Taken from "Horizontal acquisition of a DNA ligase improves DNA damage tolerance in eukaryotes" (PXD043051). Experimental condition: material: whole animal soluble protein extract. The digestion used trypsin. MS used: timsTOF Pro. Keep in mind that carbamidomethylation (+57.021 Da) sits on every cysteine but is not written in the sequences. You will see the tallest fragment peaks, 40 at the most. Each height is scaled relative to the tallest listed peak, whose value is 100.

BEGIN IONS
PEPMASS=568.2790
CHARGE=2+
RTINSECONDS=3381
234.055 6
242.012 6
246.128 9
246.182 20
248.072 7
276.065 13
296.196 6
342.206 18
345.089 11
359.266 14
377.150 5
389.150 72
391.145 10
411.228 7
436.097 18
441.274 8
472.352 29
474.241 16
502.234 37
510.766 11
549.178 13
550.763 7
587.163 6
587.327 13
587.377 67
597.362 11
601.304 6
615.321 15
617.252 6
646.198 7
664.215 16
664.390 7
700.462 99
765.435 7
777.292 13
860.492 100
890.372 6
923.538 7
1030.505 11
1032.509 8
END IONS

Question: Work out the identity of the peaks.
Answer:
y2: 246.182
y3: 359.266
y4: 472.352
y5: 587.377
y6: 700.462
y7: 860.492
y8²⁺: 510.766
b2: 276.065
b3: 436.097
b4: 549.178
b6: 777.292
b7: 890.372
b5-H2O: 646.198
a2: 248.072
CLD internal: 389.150
DLIV internal: 441.274
CLDL internal: 502.234

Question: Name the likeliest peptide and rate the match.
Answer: DCCLDLIVK (near certain)

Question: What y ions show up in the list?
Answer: y2, y3, y4, y5, y6, y7 and y8.

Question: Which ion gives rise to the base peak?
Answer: m/z 860.492 is y7: the last 7 residues (CLDLIVK), charge 1+.

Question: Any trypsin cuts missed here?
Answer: No, none.

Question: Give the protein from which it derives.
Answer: Protein unc-45 homolog B (EDS130_LOCUS1315, A0A814CMV4, Adineta ricciae), residues 312 to 320 (shared; other genes: 8).